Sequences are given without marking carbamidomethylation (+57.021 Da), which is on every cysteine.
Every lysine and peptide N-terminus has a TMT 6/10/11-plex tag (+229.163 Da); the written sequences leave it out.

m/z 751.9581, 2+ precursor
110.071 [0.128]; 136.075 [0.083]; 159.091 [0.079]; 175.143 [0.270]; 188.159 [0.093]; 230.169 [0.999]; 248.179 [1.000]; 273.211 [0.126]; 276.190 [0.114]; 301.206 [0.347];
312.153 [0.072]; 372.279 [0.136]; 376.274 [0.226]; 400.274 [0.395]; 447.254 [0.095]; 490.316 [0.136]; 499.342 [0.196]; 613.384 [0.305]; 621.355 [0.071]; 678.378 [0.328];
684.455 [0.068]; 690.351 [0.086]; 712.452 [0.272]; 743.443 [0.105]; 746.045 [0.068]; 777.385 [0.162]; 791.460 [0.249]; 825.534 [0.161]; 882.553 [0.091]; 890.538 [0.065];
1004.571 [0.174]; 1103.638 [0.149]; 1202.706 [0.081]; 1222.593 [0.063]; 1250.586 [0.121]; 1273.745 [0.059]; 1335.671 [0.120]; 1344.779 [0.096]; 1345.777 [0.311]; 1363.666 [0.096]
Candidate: AVVNVIGMNK
How sure: 99%
Other contenders: nothing close
Bond coverage: 9 of 9
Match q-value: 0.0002
Residues whose order the peaks leave open: none
Peak assignments:
110.071 [0.128] none; 136.075 [0.083] none; 159.091 [0.079] none; 175.143 [0.270] none; 188.159 [0.093] none; 230.169 [0.999] intact tag; 248.179 [1.000] none; 273.211 [0.126] a(1); 276.190 [0.114] none; 301.206 [0.347] b(1);
312.153 [0.072] none; 372.279 [0.136] a(2); 376.274 [0.226] y(1); 400.274 [0.395] b(2); 447.254 [0.095] none; 490.316 [0.136] y(2); 499.342 [0.196] b(3); 613.384 [0.305] b(4); 621.355 [0.071] y(3); 678.378 [0.328] y(4);
684.455 [0.068] a(5); 690.351 [0.086] none; 712.452 [0.272] b(5); 743.443 [0.105] prec-NH3++; 746.045 [0.068] none; 777.385 [0.162] none; 791.460 [0.249] y(5); 825.534 [0.161] b(6); 882.553 [0.091] b(7); 890.538 [0.065] none;
1004.571 [0.174] y(7); 1103.638 [0.149] y(8); 1202.706 [0.081] y(9); 1222.593 [0.063] none; 1250.586 [0.121] none; 1273.745 [0.059] none; 1335.671 [0.120] none; 1344.779 [0.096] none; 1345.777 [0.311] none; 1363.666 [0.096] none

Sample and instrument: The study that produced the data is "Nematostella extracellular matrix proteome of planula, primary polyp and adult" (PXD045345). Derived from Nematostella vectensis. Sample conditions: material: decellularized mesoglea (extracellular matrix). The protease used was trypsin. The mass spectrometer used for acquisition was Q Exactive.